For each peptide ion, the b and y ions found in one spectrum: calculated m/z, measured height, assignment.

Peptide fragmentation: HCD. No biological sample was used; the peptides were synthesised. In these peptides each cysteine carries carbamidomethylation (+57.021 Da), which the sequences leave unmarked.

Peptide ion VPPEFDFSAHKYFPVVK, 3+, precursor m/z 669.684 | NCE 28
• (1322.73 : 1) <y11>
• (1175.66 : 2) <y10>
• (1088.63 : 1) <y9>
• (1017.59 : 2) <y8>
• (954.49 : 6) <y16 2+>
• (905.96 : 100) <y15 2+>
• (880.53 : 5) <y7>
• (857.44 : 5) <y14 2+>
• (832.39 : 7) <b7>
• (831.90 : 6) <b14 2+>
• (792.91 : 8) <y13 2+>
• (783.37 : 6) <b13 2+>
• (752.43 : 8) <y6>
• (719.38 : 2) <y12 2+>
• (685.32 : 1) <b6>
• (661.87 : 5) <y11 2+>
• (589.37 : 3) <y5>
• (509.30 : 2) <y8 2+>
• (442.30 : 8) <y4>
• (440.77 : 1) <y7 2+>
• (423.22 : 1) <b4>
• (294.18 : 1) <b3>
• (246.18 : 6) <y2>
• (197.13 : 20) <b2>
• (173.13 : 1) <y3 2+>
• (147.11 : 5) <y1>

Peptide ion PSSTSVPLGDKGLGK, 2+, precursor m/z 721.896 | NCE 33
• (1345.73 : 5) <y14>
• (1258.70 : 5) <y13>
• (1239.66 : 1) <b13>
• (1171.67 : 4) <y12>
• (1126.57 : 1) <b12>
• (1070.62 : 8) <y11>
• (983.59 : 8) <y10>
• (941.46 : 1) <b10>
• (884.52 : 100) <y9>
• (787.47 : 4) <y8>
• (674.38 : 11) <y7>
• (673.37 : 2) <y14 2+>
• (629.85 : 1) <y13 2+>
• (617.36 : 3) <y6>
• (559.27 : 5) <b6>
• (535.81 : 1) <y11 2+>
• (502.33 : 18) <y5>
• (492.30 : 1) <y10 2+>
• (460.20 : 7) <b5>
• (442.76 : 4) <y9 2+>
• (374.24 : 9) <y4>
• (373.17 : 7) <b4>
• (317.22 : 2) <y3>
• (272.12 : 7) <b3>
• (204.13 : 6) <y2>
• (185.09 : 13) <b2>
• (147.11 : 2) <y1>

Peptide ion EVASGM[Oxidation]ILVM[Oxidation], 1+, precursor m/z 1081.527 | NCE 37
• (817.41 : 2) <b8>
• (704.33 : 12) <b7>
• (591.24 : 57) <b6>
• (491.29 : 4) <y4>
• (444.21 : 33) <b5>
• (378.21 : 12) <y3>
• (300.16 : 17) <b3>
• (265.12 : 73) <y2>
• (229.12 : 40) <b2>
• (166.05 : 100) <y1>

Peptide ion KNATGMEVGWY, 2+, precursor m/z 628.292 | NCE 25
• (1074.50 : 46) <b10>
• (888.42 : 100) <b9>
• (831.40 : 43) <b8>
• (732.33 : 19) <b7>
• (653.29 : 3) <y5>
• (603.29 : 8) <b6>
• (524.25 : 8) <y4>
• (444.72 : 5) <b9 2+>
• (425.18 : 6) <y3>
• (415.23 : 5) <b4>
• (368.16 : 13) <y2>
• (314.18 : 5) <b3>
• (182.08 : 50) <y1>

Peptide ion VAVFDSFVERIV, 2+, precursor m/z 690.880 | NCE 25
• (1281.68 : 8) <y11>
• (1263.67 : 2) <b11>
• (1210.65 : 30) <y10>
• (1150.59 : 12) <b10>
• (1111.58 : 100) <y9>
• (994.49 : 8) <b9>
• (964.51 : 71) <y8>
• (865.45 : 5) <b8>
• (849.48 : 47) <y7>
• (766.38 : 8) <b7>
• (762.45 : 28) <y6>
• (641.35 : 3) <y11 2+>
• (632.34 : 16) <b11 2+>
• (619.31 : 8) <b6>
• (615.38 : 39) <y5>
• (605.83 : 22) <y10 2+>
• (575.80 : 71) <b10 2+>
• (556.29 : 10) <y9 2+>
• (532.28 : 15) <b5>
• (516.31 : 35) <y4>
• (417.25 : 14) <b4>
• (387.27 : 23) <y3>
• (270.18 : 82) <b3>
• (231.17 : 11) <y2>
• (171.11 : 93) <b2>
• (118.09 : 2) <y1>

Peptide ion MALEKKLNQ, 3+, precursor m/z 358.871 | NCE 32
• (759.44 : 31) <y6>
• (630.39 : 36) <y5>
• (502.30 : 26) <y4>
• (464.77 : 33) <b8 2+>
• (436.76 : 13) <y7 2+>
• (351.20 : 7) <b6 2+>
• (261.12 : 15) <y2>
• (203.08 : 19) <b2>
• (147.08 : 100) <y1>

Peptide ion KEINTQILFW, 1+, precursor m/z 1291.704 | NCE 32
• (1087.61 : 56) <b9>
• (940.55 : 82) <b8>
• (827.46 : 100) <b7>
• (714.38 : 71) <b6>
• (586.32 : 25) <b5>
• (485.27 : 15) <b4>
• (371.23 : 27) <b3>

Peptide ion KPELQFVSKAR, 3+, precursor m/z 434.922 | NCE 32
• (1077.61 : 5) <y9>
• (948.56 : 13) <y8>
• (929.51 : 1) <b8>
• (842.48 : 1) <b7>
• (835.48 : 14) <y7>
• (743.41 : 19) <b6>
• (707.42 : 28) <y6>
• (596.34 : 25) <b5>
• (587.83 : 31) <y10 2+>
• (560.35 : 34) <y5>
• (539.31 : 6) <y9 2+>
• (474.78 : 7) <y8 2+>
• (468.28 : 8) <b4>
• (465.26 : 1) <b8 2+>
• (461.28 : 100) <y4>
• (418.24 : 2) <y7 2+>
• (374.25 : 11) <y3>
• (372.21 : 1) <b6 2+>
• (355.20 : 3) <b3>
• (354.21 : 3) <y6 2+>
• (298.67 : 4) <b5 2+>
• (280.68 : 4) <y5 2+>
• (246.16 : 10) <y2>
• (234.64 : 1) <b4 2+>
• (231.15 : 7) <y4 2+>
• (226.15 : 5) <b2>
• (187.63 : 1) <y3 2+>
• (175.12 : 12) <y1>

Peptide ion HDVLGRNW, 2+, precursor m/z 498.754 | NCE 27
• (859.44 : 100) <y7>
• (792.41 : 9) <b7>
• (744.42 : 72) <y6>
• (645.35 : 38) <y5>
• (532.26 : 22) <y4>
• (465.25 : 9) <b4>
• (396.71 : 11) <b7 2+>
• (352.16 : 19) <b3>
• (319.14 : 3) <y2>
• (253.09 : 66) <b2>
• (205.10 : 15) <y1>

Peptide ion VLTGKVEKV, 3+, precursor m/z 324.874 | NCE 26
• (760.46 : 39) <y7>
• (659.41 : 55) <y6>
• (602.39 : 12) <y5>
• (499.32 : 6) <b5>
• (474.29 : 28) <y4>
• (437.27 : 37) <y8 2+>
• (428.27 : 20) <b8 2+>
• (380.73 : 100) <y7 2+>
• (375.22 : 15) <y3>
• (330.21 : 22) <y6 2+>
• (301.70 : 10) <y5 2+>
• (246.18 : 24) <y2>
• (213.16 : 18) <b2>
• (118.09 : 17) <y1>

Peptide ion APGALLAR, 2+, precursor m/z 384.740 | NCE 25
• (697.44 : 5) <y7>
• (600.38 : 44) <y6>
• (594.36 : 1) <b7>
• (543.36 : 6) <y5>
• (523.32 : 1) <b6>
• (472.32 : 9) <y4>
• (410.24 : 1) <b5>
• (359.24 : 6) <y3>
• (349.22 : 100) <y7 2+>
• (300.70 : 1) <y6 2+>
• (297.16 : 2) <b4>
• (272.18 : 1) <y5 2+>
• (246.16 : 2) <y2>
• (236.67 : 1) <y4 2+>
• (226.12 : 5) <b3>
• (175.12 : 1) <y1>
• (169.10 : 7) <b2>

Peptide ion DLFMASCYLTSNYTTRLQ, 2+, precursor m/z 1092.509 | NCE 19
• (1677.79 : 13) <y14>
• (1606.75 : 26) <y13>
• (1566.66 : 14) <b13>
• (1519.72 : 14) <y12>
• (1359.69 : 14) <y11>
• (1202.52 : 14) <b10>
• (1196.63 : 21) <y10>
• (1101.47 : 24) <b9>
• (1083.54 : 100) <y9>
• (1019.47 : 12) <b17 2+>
• (988.39 : 12) <b8>
• (982.50 : 30) <y8>
• (978.45 : 20) <y16 2+>
• (962.93 : 16) <b16 2+>
• (904.92 : 7) <y15 2+>
• (895.46 : 17) <y7>
• (665.30 : 8) <b6>
• (618.36 : 26) <y5>
• (578.26 : 26) <b5>
• (517.31 : 19) <y4>
• (507.23 : 18) <b4>
• (416.26 : 17) <y3>
• (376.19 : 28) <b3>
• (260.16 : 7) <y2>